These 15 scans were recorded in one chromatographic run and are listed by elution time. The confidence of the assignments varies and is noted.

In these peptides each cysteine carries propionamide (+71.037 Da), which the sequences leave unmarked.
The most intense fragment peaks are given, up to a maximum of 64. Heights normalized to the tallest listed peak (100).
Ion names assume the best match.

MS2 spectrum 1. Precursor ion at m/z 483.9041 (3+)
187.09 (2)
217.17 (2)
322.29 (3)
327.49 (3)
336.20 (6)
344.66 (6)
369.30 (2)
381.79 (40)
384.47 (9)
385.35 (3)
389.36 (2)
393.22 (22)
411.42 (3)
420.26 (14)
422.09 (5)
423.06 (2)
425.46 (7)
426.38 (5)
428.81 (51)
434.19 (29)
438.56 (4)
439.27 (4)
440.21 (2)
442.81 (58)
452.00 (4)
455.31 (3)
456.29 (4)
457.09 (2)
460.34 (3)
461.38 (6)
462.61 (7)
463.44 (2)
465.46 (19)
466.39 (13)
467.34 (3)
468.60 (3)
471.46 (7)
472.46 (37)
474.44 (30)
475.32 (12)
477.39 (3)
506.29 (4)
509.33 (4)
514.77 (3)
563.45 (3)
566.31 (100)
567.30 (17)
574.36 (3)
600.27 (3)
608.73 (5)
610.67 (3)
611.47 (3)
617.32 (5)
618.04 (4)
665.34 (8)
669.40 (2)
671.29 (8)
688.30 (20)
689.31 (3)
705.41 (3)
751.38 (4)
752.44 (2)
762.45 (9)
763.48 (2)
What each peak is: 509.33 [y(5)], 566.31 [y(6)], 665.34 [y(7)], 762.45 [y(8)], 381.79 [y(8)(2+)], 217.17 [b(2)], 460.34 [b(4)], 574.36 [b(5)], 688.30 [b(6)], 393.22 [b(7)(2+)], 442.81 [b(8)(2+)], 384.47 [b(7)-18(2+)], 434.19 [b(8)-17(2+) or b(8)-18(2+)], 567.30 [y(6) iso1], 689.31 [b(6) iso1], 763.48 [y(8) iso1]
Proposed sequence: SEKN[Deamidated]NNPVGSGAFK
Confidence: leaning, 70%
Close rivals: SEKNN[Deamidated]NPVGSGAFK [doubtful, 25%]; SEKNNN[Deamidated]PVGSGAFK [doubtful, 5%]
The peaks do not settle the modification site.
Species: Clostridioides difficile; Observed mass: 1448.690 Da

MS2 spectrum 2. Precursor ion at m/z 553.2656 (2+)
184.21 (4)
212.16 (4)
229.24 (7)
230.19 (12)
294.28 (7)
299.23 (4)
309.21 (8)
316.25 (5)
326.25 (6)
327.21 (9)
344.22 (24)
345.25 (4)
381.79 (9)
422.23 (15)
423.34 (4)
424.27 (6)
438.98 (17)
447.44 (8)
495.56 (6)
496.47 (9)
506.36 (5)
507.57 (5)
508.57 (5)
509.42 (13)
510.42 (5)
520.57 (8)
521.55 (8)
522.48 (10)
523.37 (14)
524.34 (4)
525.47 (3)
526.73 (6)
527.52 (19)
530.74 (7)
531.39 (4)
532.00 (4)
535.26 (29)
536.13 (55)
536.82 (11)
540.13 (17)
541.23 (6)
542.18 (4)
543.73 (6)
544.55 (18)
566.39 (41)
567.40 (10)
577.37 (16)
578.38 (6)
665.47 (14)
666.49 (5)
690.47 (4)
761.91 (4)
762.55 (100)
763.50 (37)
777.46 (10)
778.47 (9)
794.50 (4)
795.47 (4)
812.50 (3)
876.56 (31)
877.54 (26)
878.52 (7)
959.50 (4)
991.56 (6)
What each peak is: 294.28 [y(2)], 422.23 [y(4)], 509.42 [y(5)], 566.39 [y(6)], 665.47 [y(7)], 762.55 [y(8)], 381.79 [y(8)(2+)], 877.54 [y(9)], 991.56 [y(10)], 496.47 [y(10)(2+)], 229.24 [b(2)], 344.22 [b(3)], 812.50 [b(9)], 959.50 [b(10)], 212.16 [b(2)-17], 326.25 [b(3)-18], 327.21 [b(3)-17], 424.27 [b(4)-17], 523.37 [b(5)-17], 794.50 [b(9)-18], 316.25 [a(3)], 544.55 [precursor-18(2+)], 510.42 [y(5) iso1], 524.34 [b(5)-17 iso1], 567.40 [y(6) iso1], 763.50 [y(8) iso1], 878.52 [y(9) iso1]
Proposed sequence: NNN[Deamidated]PVGSGAFK
Confidence: tentative, 60%
Close rivals: NN[Deamidated]NPVGSGAFK [doubtful, 25%]; N[Deamidated]NNPVGSGAFK [doubtful, 10%]
The peaks do not settle the modification site.
Species: Clostridioides difficile; Observed mass: 1104.517 Da

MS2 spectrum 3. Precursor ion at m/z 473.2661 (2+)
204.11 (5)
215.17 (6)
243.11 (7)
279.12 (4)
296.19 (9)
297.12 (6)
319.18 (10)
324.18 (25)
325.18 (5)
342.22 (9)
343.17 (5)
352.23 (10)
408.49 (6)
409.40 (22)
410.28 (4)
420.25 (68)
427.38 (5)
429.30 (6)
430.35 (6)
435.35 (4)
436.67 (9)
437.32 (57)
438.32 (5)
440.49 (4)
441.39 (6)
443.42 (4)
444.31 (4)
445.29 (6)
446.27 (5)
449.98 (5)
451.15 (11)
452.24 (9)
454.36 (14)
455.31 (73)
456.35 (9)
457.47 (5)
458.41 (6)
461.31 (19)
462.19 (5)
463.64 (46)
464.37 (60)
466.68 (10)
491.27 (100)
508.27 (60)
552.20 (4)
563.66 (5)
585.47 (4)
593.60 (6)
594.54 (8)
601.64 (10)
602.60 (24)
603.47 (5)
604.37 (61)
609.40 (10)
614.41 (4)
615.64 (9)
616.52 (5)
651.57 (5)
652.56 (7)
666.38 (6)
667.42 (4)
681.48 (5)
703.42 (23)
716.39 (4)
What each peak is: 204.11 [y(2)], 319.18 [y(3)], 420.25 [y(4)], 491.27 [y(5)], 604.37 [y(6)], 703.42 [y(7)], 352.23 [y(7)(2+)], 243.11 [b(2)], 342.22 [b(3)], 455.31 [b(4)], 324.18 [b(3)-18], 437.32 [b(4)-18], 508.27 [b(5)-18], 609.40 [b(6)-18], 215.17 [a(2)], 464.37 [precursor-18(2+)], 438.32 [b(4)-18 iso1], 456.35 [b(4) iso1]
Proposed sequence: ELVLATN[Deamidated]GK
Confidence: confident, 98%
Chemical formula: C41H72N10O15; Precursor error: -0.2 ppm; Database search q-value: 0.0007; Species: Clostridioides difficile; Observed mass: 944.518 Da

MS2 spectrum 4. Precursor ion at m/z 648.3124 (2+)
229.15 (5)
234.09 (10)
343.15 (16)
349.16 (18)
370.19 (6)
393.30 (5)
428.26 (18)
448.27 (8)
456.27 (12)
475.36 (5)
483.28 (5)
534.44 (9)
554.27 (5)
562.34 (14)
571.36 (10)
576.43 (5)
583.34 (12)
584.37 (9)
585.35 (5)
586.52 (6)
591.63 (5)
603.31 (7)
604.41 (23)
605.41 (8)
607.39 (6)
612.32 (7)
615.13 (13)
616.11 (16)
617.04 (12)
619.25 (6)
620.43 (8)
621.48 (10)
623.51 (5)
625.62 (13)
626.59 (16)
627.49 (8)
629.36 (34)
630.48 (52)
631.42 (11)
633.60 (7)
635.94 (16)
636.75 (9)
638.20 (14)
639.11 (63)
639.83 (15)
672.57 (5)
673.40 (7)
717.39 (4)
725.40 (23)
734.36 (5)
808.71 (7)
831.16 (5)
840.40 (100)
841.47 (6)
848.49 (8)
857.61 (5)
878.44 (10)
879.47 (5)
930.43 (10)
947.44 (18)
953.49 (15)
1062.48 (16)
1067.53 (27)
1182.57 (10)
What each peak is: 234.09 [y(2)], 349.16 [y(3)], 448.27 [y(4)], 562.34 [y(5)], 725.40 [y(6)], 840.40 [y(7)], 953.49 [y(8)], 1067.53 [y(9)], 534.44 [y(9)(2+)], 1182.57 [y(10)], 229.15 [b(2)], 343.15 [b(3)], 456.27 [b(4)], 571.36 [b(5)], 734.36 [b(6)], 848.49 [b(7)], 947.44 [b(8)], 1062.48 [b(9)], 554.27 [b(5)-17], 717.39 [b(6)-17], 930.43 [b(8)-17], 428.26 [a(4)], 639.11 [precursor-18(2+)], 841.47 [y(7) iso1]
Proposed sequence: IDNIDYNVN[Deamidated]SK
Confidence: fairly confident, 90%
Chemical formula: C55H86N14O22; Precursor error: +4.7 ppm; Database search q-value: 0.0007; Species: Clostridioides difficile; Observed mass: 1294.610 Da

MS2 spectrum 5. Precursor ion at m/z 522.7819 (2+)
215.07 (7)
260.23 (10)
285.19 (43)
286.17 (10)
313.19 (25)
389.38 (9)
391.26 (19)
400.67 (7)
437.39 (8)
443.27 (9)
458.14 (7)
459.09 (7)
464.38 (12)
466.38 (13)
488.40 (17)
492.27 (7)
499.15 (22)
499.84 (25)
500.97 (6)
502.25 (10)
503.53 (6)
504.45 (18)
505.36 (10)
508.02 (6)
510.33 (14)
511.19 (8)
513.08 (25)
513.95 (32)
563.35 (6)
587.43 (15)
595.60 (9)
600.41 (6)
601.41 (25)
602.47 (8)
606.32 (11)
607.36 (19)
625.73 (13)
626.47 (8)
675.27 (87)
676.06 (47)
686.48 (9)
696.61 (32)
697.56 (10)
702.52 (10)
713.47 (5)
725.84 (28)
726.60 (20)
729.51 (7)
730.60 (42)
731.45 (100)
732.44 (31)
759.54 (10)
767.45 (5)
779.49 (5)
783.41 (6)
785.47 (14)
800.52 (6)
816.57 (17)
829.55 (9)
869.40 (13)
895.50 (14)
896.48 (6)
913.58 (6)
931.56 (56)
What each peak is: 260.23 [y(2)], 389.38 [y(3)], 488.40 [y(4)], 587.43 [y(5)], 702.52 [y(6)], 759.54 [y(7)], 816.57 [y(8)], 931.56 [y(9)], 466.38 [y(9)(2+)], 286.17 [b(3)], 458.14 [b(5)], 785.47 [b(8)], 913.58 [y(9)-18], 767.45 [b(8)-18], 513.95 [precursor-18(2+)]
Proposed sequence: LN[Deamidated]GGDVVELK
Confidence: confident, 99%
Chemical formula: C45H77N11O17; Precursor error: -0.6 ppm; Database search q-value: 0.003; Species: Clostridioides difficile; Observed mass: 1043.549 Da

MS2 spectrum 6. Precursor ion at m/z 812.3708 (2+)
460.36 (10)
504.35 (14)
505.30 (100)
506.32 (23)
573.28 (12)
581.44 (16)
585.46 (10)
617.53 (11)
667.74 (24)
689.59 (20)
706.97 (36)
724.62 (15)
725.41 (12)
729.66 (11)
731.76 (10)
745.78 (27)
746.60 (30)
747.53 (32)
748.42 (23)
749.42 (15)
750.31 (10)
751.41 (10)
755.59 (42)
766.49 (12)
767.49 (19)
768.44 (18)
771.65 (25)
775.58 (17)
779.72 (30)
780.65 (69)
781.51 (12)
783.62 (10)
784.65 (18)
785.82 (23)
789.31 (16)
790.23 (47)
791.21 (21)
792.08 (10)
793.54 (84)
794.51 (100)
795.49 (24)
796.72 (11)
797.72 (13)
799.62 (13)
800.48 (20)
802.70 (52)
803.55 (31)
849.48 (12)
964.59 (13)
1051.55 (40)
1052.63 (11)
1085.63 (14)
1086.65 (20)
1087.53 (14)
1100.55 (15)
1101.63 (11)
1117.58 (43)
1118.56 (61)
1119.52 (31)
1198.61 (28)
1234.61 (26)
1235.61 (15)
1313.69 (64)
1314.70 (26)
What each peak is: 460.36 [y(4)], 849.48 [y(7)], 964.59 [y(8)], 1051.55 [y(9)], 1198.61 [y(10)], 1313.69 [y(11)], 706.97 [y(12)(2+)], 755.59 [y(13)(2+)], 775.58 [b(7)], 573.28 [b(5) or y(5)], 1052.63 [y(9) iso1], 1314.70 [y(11) iso1]
Proposed sequence: NPVN[Deamidated]FSDEM[Oxidation]LNQAK
Confidence: confident, 98%
Chemical formula: C68H106N18O26S; Precursor error: +1.5 ppm; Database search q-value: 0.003; Species: Clostridioides difficile; Observed mass: 1622.727 Da

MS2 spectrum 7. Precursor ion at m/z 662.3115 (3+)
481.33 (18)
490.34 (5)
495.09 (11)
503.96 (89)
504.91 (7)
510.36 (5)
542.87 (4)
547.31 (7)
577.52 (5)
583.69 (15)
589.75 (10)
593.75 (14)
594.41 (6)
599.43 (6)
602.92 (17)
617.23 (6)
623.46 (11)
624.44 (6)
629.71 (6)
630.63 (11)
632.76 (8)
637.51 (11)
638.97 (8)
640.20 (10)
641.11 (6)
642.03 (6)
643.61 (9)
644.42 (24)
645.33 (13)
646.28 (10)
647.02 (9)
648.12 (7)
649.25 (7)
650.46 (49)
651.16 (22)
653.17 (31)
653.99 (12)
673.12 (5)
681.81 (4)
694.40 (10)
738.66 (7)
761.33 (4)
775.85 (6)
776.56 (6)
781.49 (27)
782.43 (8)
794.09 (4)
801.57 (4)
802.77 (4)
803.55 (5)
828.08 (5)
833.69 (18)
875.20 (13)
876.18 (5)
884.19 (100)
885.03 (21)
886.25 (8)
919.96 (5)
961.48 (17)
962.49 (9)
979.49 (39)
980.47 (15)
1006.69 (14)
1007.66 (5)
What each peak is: 510.36 [y(4)], 623.46 [y(5)], 694.40 [y(6)], 781.49 [y(7)], 1006.69 [y(9)], 503.96 [y(9)(2+)], 833.69 [y(15)(2+)], 884.19 [y(16)(2+)], 638.97 [y(17)(3+)], 979.49 [b(9)], 490.34 [b(9)(2+)], 919.96 [b(17)(2+)], 637.51 [b(12)-18(2+)], 602.92 [b(11)(2+) or y(11)-18(2+)], 782.43 [y(7) iso1], 980.47 [b(9) iso1], 1007.66 [y(9) iso1]
Proposed sequence: AFTDGRDTDPQSALEYAK
Confidence: confident, 99%
Chemical formula: C85H129N23O32; Precursor error: -2.4 ppm; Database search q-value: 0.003; Species: Clostridioides difficile; Observed mass: 1983.913 Da

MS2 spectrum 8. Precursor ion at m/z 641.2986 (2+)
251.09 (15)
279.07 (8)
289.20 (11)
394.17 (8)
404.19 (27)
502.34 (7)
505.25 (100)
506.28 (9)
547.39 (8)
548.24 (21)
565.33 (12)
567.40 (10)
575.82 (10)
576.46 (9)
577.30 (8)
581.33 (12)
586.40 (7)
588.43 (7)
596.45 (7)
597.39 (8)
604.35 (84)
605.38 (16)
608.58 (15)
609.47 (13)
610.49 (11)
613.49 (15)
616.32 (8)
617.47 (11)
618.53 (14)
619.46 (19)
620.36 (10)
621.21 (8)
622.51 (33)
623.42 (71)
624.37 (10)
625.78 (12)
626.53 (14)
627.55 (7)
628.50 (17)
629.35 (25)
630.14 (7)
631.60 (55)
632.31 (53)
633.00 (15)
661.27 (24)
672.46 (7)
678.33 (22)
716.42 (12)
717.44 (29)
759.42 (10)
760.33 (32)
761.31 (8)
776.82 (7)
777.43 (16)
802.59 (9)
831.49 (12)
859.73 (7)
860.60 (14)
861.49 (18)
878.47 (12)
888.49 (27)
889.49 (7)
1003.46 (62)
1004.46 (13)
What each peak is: 289.20 [y(3)], 404.19 [y(4)], 505.25 [y(5)], 604.35 [y(6)], 717.44 [y(7)], 831.49 [y(8)], 888.49 [y(9)], 1003.46 [y(10)], 502.34 [y(10)(2+)], 575.82 [y(11)(2+)], 279.07 [b(2)], 394.17 [b(3)], 565.33 [b(5)], 678.33 [b(6)], 777.43 [b(7)], 878.47 [b(8)], 586.40 [y(6)-18], 548.24 [b(5)-17], 661.27 [b(6)-17], 759.42 [b(7)-18], 760.33 [b(7)-17], 861.49 [b(8)-17], 251.09 [a(2)], 632.31 [precursor-18(2+)], 506.28 [y(5) iso1], 605.38 [y(6) iso1], 761.31 [b(7)-17 iso1], 889.49 [y(9) iso1], 1004.46 [y(10) iso1]
Proposed sequence: MFDGNLVTN[Deamidated]GGR
Confidence: confident, 98%
Chemical formula: C53H84N16O19S; Precursor error: +0.6 ppm; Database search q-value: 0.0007; Species: Clostridioides difficile; Observed mass: 1280.583 Da

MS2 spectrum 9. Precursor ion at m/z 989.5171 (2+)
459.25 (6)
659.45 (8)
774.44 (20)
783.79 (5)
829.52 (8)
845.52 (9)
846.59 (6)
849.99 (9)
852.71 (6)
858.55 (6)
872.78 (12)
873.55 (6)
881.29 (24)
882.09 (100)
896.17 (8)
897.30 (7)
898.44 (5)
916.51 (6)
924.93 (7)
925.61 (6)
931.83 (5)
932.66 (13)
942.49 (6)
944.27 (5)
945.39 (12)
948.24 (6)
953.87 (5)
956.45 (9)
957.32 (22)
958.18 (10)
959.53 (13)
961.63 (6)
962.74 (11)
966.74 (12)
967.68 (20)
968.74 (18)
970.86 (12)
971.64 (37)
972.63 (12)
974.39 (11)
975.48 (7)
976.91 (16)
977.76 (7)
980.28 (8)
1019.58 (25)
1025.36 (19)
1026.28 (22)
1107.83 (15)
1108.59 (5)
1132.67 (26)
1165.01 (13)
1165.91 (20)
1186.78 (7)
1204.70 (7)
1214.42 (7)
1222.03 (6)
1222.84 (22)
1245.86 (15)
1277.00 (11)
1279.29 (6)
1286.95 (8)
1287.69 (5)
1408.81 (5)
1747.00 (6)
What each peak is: 459.25 [y(4)], 659.45 [y(6)], 774.44 [y(7)], 845.52 [y(8)], 932.66 [y(9)], 1019.58 [y(10)], 1132.67 [y(11)], 1245.86 [y(12)], 1408.81 [y(13)], 959.53 [b(8)], 1204.70 [b(11)], 1747.00 [b(16)], 829.52 [b(7)-17], 942.49 [b(8)-17], 1186.78 [b(11)-18]
Proposed sequence: LLDNNYILSSAN[Deamidated]SINIGR
Confidence: fairly confident, 95%
Chemical formula: C85H140N24O30; Precursor error: +1.5 ppm; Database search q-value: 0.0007; Species: Clostridioides difficile; Observed mass: 1977.020 Da

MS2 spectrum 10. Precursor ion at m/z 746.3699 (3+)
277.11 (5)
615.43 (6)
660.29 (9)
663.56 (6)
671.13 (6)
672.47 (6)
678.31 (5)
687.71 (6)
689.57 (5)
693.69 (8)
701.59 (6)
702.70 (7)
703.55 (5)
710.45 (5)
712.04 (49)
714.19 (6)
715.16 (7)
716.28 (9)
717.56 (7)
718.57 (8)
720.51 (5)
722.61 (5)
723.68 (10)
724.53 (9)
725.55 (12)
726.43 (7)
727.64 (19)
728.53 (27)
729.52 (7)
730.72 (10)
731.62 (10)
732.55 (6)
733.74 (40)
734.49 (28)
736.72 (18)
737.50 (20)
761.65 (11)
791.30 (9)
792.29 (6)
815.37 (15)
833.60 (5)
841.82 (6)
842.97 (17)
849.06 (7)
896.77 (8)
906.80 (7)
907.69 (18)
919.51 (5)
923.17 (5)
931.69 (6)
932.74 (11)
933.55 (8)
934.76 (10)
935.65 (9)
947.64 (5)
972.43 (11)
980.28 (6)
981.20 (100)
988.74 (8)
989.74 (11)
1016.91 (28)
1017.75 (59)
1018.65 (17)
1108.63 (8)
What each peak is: 734.49 [y(6)], 833.60 [y(7)], 663.56 [y(11)(2+)], 712.04 [y(12)(2+)], 761.65 [y(13)(2+)], 842.97 [y(14)(2+)], 907.69 [y(15)(2+)], 981.20 [y(16)(2+)], 277.11 [b(2)], 716.28 [b(5)], 815.37 [b(6)], 989.74 [b(16)(2+)]
Proposed sequence: YIFEYVPNKYSVTEEN[Deamidated]LK
Confidence: tentative, 60%
Close rivals: YIFEYVPN[Deamidated]KYSVTEENLK [doubtful, 35%]
The peaks do not settle the modification site.
Species: Clostridioides difficile; Observed mass: 2236.088 Da

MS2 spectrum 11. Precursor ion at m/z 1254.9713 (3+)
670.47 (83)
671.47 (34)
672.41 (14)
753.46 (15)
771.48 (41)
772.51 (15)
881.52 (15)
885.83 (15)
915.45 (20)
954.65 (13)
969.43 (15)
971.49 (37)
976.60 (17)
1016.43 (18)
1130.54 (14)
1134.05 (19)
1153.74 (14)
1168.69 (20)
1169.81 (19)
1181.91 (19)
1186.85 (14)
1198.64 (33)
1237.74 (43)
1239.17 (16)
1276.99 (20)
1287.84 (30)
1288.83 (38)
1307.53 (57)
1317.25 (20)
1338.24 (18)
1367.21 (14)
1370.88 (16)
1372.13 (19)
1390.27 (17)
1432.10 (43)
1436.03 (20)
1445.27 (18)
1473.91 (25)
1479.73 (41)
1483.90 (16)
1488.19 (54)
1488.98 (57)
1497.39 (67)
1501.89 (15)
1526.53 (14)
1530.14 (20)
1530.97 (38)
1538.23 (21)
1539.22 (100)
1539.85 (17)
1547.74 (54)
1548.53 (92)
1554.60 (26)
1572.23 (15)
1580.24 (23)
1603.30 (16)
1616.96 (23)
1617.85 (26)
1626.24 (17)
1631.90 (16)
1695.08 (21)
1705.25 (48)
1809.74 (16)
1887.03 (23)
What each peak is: 670.47 [y(6)], 771.48 [y(7)], 971.49 [y(9)], 1186.85 [y(11)], 1287.84 [y(12)], 1501.89 [y(14)], 1616.96 [y(15)], 915.45 [y(17)(2+)], 1488.19 [y(28)(2+)], 1473.91 [b(13)], 1530.97 [b(14)], 1547.74 [b(29)(2+)], 753.46 [y(7)-18], 954.65 [y(9)-17], 1168.69 [y(11)-18], 1483.90 [y(14)-18], 1370.88 [y(26)-18(2+)], 1695.08 [b(32)-18(2+)], 671.47 [y(6) iso1], 772.51 [y(7) iso1], 1617.85 [y(15) iso1]
Proposed sequence: TVFDNLVSEQPKN[Deamidated]GFTVGIVDDVTNTSLTPSEPIK
Confidence: leaning, 75%
Close rivals: TVFDNLVSEQ[Deamidated]PKNGFTVGIVDDVTNTSLTPSEPIK [doubtful, 5%]; TVFDNLVSEQPKNGFTVGIVDDVTN[Deamidated]TSLTPSEPIK [doubtful, 5%]; another sequence or form [doubtful, 15%]
The peaks do not settle the modification site.
Species: Clostridioides difficile; Observed mass: 3761.892 Da

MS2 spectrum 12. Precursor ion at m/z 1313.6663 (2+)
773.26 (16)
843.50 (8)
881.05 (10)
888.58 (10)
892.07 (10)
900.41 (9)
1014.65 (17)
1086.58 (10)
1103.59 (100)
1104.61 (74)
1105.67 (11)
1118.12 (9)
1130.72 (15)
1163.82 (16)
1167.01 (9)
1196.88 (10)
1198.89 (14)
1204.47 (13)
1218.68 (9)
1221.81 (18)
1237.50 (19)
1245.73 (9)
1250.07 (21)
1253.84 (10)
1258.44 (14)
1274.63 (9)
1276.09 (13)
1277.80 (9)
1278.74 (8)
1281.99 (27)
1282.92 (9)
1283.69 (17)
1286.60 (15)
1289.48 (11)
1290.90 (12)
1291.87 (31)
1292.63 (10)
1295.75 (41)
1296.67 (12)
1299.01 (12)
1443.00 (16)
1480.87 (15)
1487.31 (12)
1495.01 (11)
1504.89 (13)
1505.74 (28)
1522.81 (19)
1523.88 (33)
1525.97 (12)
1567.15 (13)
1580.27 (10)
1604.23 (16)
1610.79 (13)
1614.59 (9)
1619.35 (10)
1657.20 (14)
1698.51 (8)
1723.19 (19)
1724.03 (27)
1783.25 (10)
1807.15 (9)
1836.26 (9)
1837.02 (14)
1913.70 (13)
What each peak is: 1103.59 [y(10)], 1522.81 [b(14)], 1086.58 [y(10)-17], 773.26 [b(7)-17], 1504.89 [b(14)-18], 1505.74 [b(14)-17], 1104.61 [y(10) iso1]
Proposed sequence: GENYNLVIGSNTFIPGFEEQLVGK at M+1
Confidence: tentative, 55%
Close rivals: another sequence or form [tentative, 45%]
Observed mass: 2625.318 Da (M+1 peak)

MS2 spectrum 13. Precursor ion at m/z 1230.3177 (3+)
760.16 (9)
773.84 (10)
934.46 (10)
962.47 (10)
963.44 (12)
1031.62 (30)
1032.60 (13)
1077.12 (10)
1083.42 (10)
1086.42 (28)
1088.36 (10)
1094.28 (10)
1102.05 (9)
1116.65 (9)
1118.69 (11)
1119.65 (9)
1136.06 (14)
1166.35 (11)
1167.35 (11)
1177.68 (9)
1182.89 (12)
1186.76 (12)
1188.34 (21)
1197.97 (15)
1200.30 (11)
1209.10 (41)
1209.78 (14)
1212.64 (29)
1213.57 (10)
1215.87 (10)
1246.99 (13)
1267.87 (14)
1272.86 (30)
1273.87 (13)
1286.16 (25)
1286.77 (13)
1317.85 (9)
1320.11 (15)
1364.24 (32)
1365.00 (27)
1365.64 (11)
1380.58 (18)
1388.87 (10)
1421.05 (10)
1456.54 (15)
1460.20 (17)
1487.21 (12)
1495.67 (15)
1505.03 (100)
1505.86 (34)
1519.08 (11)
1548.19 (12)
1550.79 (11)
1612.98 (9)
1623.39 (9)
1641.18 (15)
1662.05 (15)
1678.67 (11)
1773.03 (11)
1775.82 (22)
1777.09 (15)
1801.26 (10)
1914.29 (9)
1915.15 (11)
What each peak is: 1388.87 [y(13)], 1460.20 [y(14)], 1662.05 [y(16)], 1777.09 [y(17)], 1086.42 [y(21)(2+)], 1364.24 [y(28)(2+)], 1421.05 [y(29)(2+)], 1505.03 [y(31)(2+)], 1641.18 [y(34)(2+)], 1118.69 [b(12)], 1246.99 [b(14)], 1519.08 [b(17)], 760.16 [b(17)(2+)], 1119.65 [b(12) iso1]
Proposed sequence: SAYSSGKPAIGVGAGNTPAIIDDSADIKTAVN[Deamidated]SILVSK
Confidence: tentative, 60%
Close rivals: SAYSSGKPAIGVGAGN[Deamidated]TPAIIDDSADIKTAVNSILVSK [doubtful, 10%]; another sequence or form [doubtful, 30%]
The peaks do not settle the modification site.
Observed mass: 3687.931 Da

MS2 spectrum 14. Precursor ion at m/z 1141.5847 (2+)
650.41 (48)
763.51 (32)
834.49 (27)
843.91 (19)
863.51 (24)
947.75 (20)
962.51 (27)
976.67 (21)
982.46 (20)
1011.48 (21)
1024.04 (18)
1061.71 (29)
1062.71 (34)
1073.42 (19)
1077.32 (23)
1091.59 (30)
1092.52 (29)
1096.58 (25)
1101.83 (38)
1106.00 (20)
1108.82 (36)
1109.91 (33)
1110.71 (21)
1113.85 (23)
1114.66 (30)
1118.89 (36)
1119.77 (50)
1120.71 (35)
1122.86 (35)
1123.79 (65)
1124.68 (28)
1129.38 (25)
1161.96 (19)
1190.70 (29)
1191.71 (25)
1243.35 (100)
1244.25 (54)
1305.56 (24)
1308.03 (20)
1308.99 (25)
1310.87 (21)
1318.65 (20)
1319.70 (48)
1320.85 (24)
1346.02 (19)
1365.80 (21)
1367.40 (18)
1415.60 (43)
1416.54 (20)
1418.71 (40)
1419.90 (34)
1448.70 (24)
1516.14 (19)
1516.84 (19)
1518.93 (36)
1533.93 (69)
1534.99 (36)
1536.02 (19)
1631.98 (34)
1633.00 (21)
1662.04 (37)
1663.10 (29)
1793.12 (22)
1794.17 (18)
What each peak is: 650.41 [y(5)], 763.51 [y(6)], 834.49 [y(7)], 947.75 [y(8)], 1061.71 [y(9)], 1190.70 [y(10)], 1319.70 [y(11)], 1418.71 [y(12)], 1533.93 [y(13)], 1662.04 [y(14)], 1793.12 [y(15)], 863.51 [b(7)], 962.51 [b(8)], 1091.59 [b(9)], 1518.93 [b(13)], 1631.98 [b(14)], 1516.84 [y(13)-17], 1191.71 [y(10) iso1], 1320.85 [y(11) iso1], 1419.90 [y(12) iso1], 1534.99 [y(13) iso1], 1633.00 [b(14) iso1], 1663.10 [y(14) iso1], 1794.17 [y(15) iso1]
Proposed sequence: FNNLMKDVEENLAIFELNK at M+1
Confidence: confident, 99%
Chemical formula: C102H161N25O32S; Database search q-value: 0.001; Species: Clostridioides difficile; Observed mass: 2281.155 Da (M+1 peak)

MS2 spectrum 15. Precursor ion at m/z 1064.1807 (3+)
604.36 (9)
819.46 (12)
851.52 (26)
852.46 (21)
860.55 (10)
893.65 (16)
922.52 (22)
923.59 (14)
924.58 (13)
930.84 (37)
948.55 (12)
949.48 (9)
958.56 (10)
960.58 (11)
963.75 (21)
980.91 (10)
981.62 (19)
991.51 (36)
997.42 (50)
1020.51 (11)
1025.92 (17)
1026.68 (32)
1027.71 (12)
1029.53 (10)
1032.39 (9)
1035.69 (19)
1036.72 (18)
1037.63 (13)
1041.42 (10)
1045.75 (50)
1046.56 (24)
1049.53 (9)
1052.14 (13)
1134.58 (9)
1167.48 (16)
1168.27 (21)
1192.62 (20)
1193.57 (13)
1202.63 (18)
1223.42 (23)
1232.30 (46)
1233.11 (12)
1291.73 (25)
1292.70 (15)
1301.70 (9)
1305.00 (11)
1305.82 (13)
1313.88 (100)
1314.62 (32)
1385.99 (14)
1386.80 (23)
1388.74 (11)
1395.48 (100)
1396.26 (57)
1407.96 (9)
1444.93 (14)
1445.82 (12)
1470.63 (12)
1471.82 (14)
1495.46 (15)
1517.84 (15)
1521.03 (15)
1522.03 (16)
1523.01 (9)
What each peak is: 604.36 [y(5)], 819.46 [y(7)], 948.55 [y(8)], 1192.62 [y(10)], 1291.73 [y(11)], 860.55 [y(15)(2+)], 980.91 [y(17)(2+)], 1045.75 [y(18)(2+)], 1167.48 [y(20)(2+)], 1232.30 [y(21)(2+)], 1313.88 [y(22)(2+)], 1395.48 [y(23)(2+)], 930.84 [y(23)(3+)], 1444.93 [y(24)(2+)], 963.75 [y(24)(3+)], 1495.46 [y(25)(2+)], 997.42 [y(25)(3+)], 1470.63 [b(12)], 893.65 [b(15)(2+)], 949.48 [y(8) iso1], 1193.57 [y(10) iso1], 1292.70 [y(11) iso1]
Proposed sequence: ISTVYYEEDEKIAEDIVEDESKLNTEK at M+1
Confidence: confident, 99%
Chemical formula: C138H217N31O55; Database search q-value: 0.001; Species: Clostridioides difficile; Observed mass: 3189.520 Da (M+1 peak)

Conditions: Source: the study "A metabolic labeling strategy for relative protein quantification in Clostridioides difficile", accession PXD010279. The sample is from Clostridioides difficile 630. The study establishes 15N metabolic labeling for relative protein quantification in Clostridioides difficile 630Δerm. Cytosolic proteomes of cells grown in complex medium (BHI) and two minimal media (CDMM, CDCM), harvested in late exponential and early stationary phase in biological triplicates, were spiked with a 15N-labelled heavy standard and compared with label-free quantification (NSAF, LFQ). Cytosolic protein from sonicated cells, 14N sample mixed 1:1 with 15N heavy standard, SDS-PAGE with 10 gel slices, in-gel trypsin digestion, iRT peptides; nanoLC C18 80 min gradient, LTQ Orbitrap Velos Pro, top-20 DDA. The sample: strain: 630Δerm; material: cells; extract: cytosolic protein fraction; medium: brain heart infusion (BHI) complex medium; time: late exponential phase; internal standard: 15N-labelled cells grown on 15N-CDCM. Digestion enzyme: trypsin. Recorded with CID fragmentation (instrument: LTQ Orbitrap Velos). Fragment tolerance: 0.5 m/z.